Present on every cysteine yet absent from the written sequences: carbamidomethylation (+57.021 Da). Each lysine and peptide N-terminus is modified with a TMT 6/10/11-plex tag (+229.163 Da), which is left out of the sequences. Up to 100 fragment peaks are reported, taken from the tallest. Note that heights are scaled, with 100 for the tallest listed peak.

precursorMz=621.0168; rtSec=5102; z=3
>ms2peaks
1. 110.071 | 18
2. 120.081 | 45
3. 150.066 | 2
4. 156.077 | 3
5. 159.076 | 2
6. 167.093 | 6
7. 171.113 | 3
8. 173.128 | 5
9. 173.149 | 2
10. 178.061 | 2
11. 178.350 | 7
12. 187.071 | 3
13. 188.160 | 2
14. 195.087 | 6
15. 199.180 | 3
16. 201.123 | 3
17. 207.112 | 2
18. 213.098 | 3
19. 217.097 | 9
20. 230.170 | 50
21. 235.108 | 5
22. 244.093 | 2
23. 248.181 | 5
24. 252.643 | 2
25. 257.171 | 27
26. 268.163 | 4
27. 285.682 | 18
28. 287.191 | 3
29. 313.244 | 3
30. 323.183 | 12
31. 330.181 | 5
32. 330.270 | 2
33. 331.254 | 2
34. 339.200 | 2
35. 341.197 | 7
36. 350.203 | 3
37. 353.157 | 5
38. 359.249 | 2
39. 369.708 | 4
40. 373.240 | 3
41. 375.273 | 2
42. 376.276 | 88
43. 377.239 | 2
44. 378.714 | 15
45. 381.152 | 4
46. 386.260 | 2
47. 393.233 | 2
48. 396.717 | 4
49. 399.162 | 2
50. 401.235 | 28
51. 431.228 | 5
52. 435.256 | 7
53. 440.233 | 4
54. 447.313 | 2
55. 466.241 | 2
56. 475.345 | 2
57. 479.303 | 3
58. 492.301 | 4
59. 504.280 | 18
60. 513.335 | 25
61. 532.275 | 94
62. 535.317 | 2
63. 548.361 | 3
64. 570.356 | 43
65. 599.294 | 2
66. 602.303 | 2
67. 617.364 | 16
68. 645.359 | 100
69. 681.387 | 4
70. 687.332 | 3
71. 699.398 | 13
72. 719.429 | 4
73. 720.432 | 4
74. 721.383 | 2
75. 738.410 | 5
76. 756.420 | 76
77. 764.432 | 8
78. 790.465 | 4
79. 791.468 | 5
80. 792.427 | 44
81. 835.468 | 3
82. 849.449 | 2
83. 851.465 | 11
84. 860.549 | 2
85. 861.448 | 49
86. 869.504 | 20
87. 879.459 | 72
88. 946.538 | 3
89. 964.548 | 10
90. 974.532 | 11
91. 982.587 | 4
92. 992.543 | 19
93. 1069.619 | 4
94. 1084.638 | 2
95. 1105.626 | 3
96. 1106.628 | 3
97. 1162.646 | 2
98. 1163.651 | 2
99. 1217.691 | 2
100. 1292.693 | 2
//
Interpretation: GNMLFSLIGEGHK
How sure: confident
Mods: only the fixed ones | Calculated monoisotopic mass: 1860.0333 Da | Error: -2.6 ppm | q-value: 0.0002 | Source protein: NHL repeat-containing protein 2 (NHLRC2, Q8NBF2) | Measured neutral mass: 1860.029 Da
Fragment assignments: {"110.07": "immonium H", "120.08": "immonium F", "159.08": "GE-CO internal", "167.09": "GH-CO internal", "171.11": "IG internal", "173.13": "SL-CO internal", "187.07": "GE internal", "195.09": "GH internal", "201.12": "SL internal", "207.11": "FS-CO internal", "217.10": "FS-H2O internal", "230.17": "whole tag", "235.11": "FS internal", "244.09": "GEG internal", "257.17": "y2^2", "285.68": "y3^2", "287.19": "b1", "341.20": "y4-H2O^2", "350.20": "y4^2", "359.25": "y1-NH3", "369.71": "y5-H2O^2", "373.24": "a2", "376.28": "y1", "378.71": "y5^2", "381.15": "GEGH internal", "401.24": "b2", "435.26": "y6^2", "504.28": "a3", "513.34": "y2", "532.28": "b3", "535.32": "y8^2", "570.36": "y3", "617.36": "a4", "645.36": "b4", "681.39": "y4-H2O", "699.40": "y4", "738.41": "y5-H2O", "756.42": "y5", "764.43": "a5", "792.43": "b5", "851.47": "a6", "861.45": "b6-H2O", "869.50": "y6", "879.46": "b6", "964.55": "a7", "974.53": "b7-H2O", "982.59": "y7", "992.54": "b7", "1069.62": "y8", "1105.63": "b8", "1106.63": "b8 M+1", "1162.65": "b9", "1163.65": "b9 M+1"}

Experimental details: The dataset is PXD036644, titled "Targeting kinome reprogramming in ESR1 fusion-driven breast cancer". The study's record names Homo sapiens and Mus musculus. Protein digestion was performed with trypsin. Run on LTQ Orbitrap, fragmented with HCD.